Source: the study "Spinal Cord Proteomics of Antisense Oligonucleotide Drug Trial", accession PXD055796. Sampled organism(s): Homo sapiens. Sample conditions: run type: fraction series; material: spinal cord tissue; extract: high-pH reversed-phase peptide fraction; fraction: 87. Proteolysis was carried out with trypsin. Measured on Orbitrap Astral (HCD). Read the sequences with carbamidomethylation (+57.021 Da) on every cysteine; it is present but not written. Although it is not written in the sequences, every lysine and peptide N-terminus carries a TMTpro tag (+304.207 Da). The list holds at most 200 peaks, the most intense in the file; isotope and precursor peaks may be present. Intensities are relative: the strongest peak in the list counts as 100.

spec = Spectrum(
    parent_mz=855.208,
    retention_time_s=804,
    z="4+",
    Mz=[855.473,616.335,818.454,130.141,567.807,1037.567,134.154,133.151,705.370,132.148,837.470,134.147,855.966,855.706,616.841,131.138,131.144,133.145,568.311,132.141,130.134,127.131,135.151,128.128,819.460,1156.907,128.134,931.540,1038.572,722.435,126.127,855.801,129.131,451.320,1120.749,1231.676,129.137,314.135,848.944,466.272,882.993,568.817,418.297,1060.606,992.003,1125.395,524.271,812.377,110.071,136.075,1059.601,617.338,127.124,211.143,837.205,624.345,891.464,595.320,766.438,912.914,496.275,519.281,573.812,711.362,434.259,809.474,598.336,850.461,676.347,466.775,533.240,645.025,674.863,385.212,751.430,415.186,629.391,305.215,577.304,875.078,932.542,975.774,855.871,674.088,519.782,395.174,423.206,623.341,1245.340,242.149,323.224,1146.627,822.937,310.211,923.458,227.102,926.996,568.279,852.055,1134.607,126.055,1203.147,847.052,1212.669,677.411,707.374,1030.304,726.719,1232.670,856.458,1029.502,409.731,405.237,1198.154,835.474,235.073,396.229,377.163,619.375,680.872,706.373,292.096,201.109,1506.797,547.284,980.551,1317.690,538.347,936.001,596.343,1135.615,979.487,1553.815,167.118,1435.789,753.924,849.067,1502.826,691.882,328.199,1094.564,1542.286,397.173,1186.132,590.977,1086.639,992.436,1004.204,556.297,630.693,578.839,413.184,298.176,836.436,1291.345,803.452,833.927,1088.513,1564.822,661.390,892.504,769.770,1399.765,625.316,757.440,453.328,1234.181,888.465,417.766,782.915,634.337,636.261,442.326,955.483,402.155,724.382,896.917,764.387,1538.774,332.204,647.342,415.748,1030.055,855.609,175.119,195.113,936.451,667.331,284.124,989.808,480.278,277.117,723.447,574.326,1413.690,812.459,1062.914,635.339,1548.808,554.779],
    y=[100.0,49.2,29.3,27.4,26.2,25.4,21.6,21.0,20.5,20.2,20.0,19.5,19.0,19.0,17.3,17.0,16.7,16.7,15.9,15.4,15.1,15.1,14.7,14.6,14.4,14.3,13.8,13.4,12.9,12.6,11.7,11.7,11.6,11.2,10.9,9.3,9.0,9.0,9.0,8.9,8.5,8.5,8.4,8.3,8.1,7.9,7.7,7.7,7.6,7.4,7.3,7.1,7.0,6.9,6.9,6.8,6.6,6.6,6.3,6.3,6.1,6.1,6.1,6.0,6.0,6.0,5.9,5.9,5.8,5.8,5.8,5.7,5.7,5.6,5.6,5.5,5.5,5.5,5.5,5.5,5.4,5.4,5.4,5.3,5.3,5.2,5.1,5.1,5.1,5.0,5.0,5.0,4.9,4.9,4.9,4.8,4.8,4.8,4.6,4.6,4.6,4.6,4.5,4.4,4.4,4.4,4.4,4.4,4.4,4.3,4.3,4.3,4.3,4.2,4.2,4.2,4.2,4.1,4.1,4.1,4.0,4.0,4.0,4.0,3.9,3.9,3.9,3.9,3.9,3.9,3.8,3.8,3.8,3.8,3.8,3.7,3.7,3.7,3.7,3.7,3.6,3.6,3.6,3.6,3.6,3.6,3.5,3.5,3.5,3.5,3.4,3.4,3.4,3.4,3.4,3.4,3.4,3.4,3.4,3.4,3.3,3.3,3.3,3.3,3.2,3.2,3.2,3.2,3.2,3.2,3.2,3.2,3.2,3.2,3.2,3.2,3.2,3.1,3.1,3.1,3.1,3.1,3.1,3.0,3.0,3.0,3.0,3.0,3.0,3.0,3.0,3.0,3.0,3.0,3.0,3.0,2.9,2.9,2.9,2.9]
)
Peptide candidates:
- EAEALLQSM(+15.99)GLTPESPIVPPPMSPSSK, probability 99%
Chemical formula: C138[13C]14H251N31[15N]4O48S2
Calculated monoisotopic mass: 3416.8068 Da
Explained intensity: 47%
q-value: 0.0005
Neutral mass: 3416.803 Da
Annotation: y1 451.320, y2 538.347, y4 722.435, y5 809.474, y5++ 405.237, y7 1037.567, y7++ 519.281, y8 1134.607, y8++ 567.807, y9 1231.676, y9++ 616.335, b1 434.259, b3 634.337, b4 705.370, b5 818.454, b6 931.540, b7 1059.601, b8 1146.627, b12 1564.822, y5-H2O++ 396.229, b11-CH4SO 1399.765, int. SM(+15.99)G 292.096, int. SPI 298.176, int. PIV 310.211, int. PES 314.135, int. PPMS 413.184, int. PPPM 423.206, int. PESPI 524.271, int. PESPIV 623.341, tag ion 305.215, reporter 126.127, reporter 127.124, reporter 127.131, reporter 128.128, reporter 128.134, reporter 129.131, reporter 129.137, reporter 130.134, reporter 130.141, reporter 131.138, reporter 131.144, reporter 132.141, reporter 132.148, reporter 133.145, reporter 133.151, reporter 134.147, reporter 134.154, reporter 135.151, y7++ 13C 519.782, y8++ 13C 568.311, y8++ 13C2 568.817, y9++ 13C 616.841, y9++ 13C2 617.338, b4 13C 706.373, b5 13C 819.460, b6 13C 932.542, y7 13C 1038.572, b7 13C 1060.606, y8 13C 1135.615, y9 13C 1232.670